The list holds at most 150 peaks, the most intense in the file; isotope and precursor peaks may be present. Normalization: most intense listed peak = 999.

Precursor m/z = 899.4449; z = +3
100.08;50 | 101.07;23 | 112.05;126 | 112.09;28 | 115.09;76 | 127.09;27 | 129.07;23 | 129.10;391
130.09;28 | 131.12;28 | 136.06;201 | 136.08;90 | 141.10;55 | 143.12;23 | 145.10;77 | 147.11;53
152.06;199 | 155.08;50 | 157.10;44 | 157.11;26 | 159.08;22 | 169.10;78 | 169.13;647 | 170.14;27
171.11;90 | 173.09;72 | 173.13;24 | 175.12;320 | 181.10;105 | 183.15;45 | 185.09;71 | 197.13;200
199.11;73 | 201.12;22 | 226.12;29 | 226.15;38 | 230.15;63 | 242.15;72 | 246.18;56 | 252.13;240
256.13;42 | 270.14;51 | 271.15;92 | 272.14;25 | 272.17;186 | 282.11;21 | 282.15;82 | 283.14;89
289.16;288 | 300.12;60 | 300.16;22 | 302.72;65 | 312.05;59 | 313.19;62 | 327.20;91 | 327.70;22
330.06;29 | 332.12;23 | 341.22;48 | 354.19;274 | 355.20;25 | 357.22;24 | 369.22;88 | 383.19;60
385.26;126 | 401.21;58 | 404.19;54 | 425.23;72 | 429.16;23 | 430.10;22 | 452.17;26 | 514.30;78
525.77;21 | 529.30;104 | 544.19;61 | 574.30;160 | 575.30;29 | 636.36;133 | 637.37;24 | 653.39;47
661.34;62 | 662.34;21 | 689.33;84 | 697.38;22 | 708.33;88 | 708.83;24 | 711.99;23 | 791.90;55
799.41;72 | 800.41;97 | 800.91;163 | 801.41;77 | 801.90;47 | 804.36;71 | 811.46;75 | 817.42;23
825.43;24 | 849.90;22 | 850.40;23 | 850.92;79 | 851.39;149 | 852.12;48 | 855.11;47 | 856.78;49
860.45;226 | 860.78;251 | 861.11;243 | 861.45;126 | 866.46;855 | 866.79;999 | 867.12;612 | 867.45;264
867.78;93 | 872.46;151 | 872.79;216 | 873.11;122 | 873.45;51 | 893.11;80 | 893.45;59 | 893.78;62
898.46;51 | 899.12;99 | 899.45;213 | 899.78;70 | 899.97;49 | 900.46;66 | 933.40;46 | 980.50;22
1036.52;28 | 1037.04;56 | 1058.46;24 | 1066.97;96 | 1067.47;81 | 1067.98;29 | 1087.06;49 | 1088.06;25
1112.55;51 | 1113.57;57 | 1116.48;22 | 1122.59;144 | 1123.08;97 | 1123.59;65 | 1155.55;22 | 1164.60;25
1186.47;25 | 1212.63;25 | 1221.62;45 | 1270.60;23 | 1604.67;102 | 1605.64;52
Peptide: RNT(ph)ATSSVPSSGITSSSSAALPPQRR via the M+1 peak
ID confidence: 0.90
Also possible: nothing close
Elemental formula: C106H184N37O43P; Explained intensity: 32%; Bonds covered: 6 of 25
Ions assigned:
y1 175.12
y5 653.39
y5++ 327.20
y21++ 1036.52
y22++ 1087.06
y23++ 1122.59
b2 271.15
b3 452.17
y1-H2O 157.11
y5-NH3 636.36
y23-H2O++ 1113.57
b3-H3PO4 354.19
b4-H3PO4 425.23
b8-H3PO4 799.41
b17-H3PO4++ 801.90
prec-H3PO4+++ 866.46
prec-H2O+++ 893.11
Imm-Q 101.07
Imm-R-NH3 112.09
y5-NH3 M+1 637.37
b8-H3PO4 M+1 800.41
prec-H3PO4+++ M+1 866.79
prec-H3PO4+++ M+2 867.12
prec-H3PO4+++ M+3 867.45
prec-H2O+++ M+1 893.45
prec-H2O+++ M+2 893.78

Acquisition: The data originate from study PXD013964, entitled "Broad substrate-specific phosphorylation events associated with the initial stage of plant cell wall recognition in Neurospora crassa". The biological material was derived from Neurospora crassa. Sample conditions: strain: FGSC 2489; genotype: wild type; medium: Vogel's salts, pre-grown on 2% sucrose; treatment: D-galacturonic acid + L-rhamnose; dose: 1 mM each; time: 2 minute; extract: IMAC phosphopeptide enrichment. The proteins had been digested by trypsin. The instrument used was Q Exactive.